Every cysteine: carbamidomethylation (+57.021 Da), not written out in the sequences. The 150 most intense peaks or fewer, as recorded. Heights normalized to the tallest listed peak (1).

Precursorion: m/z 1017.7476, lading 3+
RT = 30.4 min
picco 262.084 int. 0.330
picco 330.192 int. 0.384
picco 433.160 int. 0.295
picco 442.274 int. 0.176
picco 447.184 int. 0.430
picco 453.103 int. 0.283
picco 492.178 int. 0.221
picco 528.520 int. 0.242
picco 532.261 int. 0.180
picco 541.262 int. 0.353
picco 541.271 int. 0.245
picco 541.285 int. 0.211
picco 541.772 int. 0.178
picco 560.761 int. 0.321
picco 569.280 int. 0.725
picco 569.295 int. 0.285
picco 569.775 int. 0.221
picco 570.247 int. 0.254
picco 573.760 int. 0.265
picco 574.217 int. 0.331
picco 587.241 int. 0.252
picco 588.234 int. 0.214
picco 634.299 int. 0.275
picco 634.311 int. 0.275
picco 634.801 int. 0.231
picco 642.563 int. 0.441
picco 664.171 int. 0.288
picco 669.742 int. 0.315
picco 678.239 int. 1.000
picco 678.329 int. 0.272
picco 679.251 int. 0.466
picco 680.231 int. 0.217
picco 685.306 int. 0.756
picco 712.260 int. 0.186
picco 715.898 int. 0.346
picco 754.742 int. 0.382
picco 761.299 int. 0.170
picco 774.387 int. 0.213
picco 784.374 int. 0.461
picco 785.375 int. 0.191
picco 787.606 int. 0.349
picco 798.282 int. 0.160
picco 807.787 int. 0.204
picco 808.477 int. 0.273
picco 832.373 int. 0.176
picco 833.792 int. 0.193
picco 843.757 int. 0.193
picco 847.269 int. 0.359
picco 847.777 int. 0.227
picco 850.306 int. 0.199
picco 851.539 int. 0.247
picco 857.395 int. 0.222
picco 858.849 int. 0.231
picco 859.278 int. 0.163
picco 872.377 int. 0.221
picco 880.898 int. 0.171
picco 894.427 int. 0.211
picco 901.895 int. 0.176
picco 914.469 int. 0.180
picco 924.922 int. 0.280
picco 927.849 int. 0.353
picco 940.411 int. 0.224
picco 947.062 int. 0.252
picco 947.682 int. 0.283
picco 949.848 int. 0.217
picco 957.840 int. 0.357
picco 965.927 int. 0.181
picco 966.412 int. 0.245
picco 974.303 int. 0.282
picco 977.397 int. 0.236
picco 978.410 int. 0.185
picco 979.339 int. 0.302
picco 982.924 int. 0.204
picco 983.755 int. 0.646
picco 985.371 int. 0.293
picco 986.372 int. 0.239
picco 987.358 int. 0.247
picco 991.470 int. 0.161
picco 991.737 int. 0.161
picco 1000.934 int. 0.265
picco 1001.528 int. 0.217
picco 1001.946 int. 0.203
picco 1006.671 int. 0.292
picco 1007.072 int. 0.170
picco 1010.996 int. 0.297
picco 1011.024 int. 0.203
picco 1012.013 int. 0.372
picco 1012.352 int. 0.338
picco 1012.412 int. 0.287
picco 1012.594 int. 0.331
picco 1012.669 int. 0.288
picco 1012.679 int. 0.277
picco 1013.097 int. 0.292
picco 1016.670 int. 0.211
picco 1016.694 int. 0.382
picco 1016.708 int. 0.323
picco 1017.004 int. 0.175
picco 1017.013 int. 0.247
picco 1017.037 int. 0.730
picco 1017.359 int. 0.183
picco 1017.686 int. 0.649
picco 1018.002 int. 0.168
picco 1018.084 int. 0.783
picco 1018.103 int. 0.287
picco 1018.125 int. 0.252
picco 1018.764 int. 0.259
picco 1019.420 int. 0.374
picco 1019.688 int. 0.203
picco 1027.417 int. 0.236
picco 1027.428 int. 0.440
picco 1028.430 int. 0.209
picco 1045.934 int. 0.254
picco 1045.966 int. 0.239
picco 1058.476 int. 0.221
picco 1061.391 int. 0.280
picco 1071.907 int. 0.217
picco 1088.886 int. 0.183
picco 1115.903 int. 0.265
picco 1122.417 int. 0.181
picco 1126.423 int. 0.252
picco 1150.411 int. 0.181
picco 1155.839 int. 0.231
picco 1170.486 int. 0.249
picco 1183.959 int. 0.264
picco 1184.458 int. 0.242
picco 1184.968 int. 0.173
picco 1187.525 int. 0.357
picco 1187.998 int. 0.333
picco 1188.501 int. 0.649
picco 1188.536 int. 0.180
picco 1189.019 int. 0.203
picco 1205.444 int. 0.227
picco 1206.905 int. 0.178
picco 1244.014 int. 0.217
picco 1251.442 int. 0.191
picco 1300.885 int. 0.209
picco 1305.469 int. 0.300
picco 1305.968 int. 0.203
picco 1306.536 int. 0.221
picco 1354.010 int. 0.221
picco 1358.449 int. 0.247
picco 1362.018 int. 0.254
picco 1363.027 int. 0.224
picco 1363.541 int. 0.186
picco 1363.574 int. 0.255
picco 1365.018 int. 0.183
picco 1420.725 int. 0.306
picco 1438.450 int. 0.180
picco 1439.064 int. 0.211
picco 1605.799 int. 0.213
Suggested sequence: TCETGEPM[+15.9949]EAESGDTSSEGPAQVY[+79.9663]LPGR [high]
Molecular formula: C120H188N33O54PS2; Mass error: +1.7 ppm; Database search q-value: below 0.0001; Source protein: Glutamate-rich WD repeat-containing protein 1 (GRWD1, Q9BQ67); Residues: 10-37; Measured neutral mass: 3050.221 Da; Stretches of unproven order: T1-C2, E3-T4, G5-E6, P7-E9, G13-E18, G19-Q22, L25-R28
Interpreted peaks:
b2: 262.084
y4: 442.274
b4: 492.178
y9-17^2: 532.261
y10-17^2: 560.761
y10^2: 569.280
b6: 678.239
y5: 685.306
y6: 784.374
y6+i: 785.375
y16^2: 857.395
y19^2: 1000.934
b10: 1122.417
b11: 1251.442

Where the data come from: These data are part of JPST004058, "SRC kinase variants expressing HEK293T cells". Material from Homo sapiens was analysed. Conditions of this sample: strain: HEK293T; material: cell lysate; extract: TiO2 phosphopeptide enrichment. The protease here was trypsin.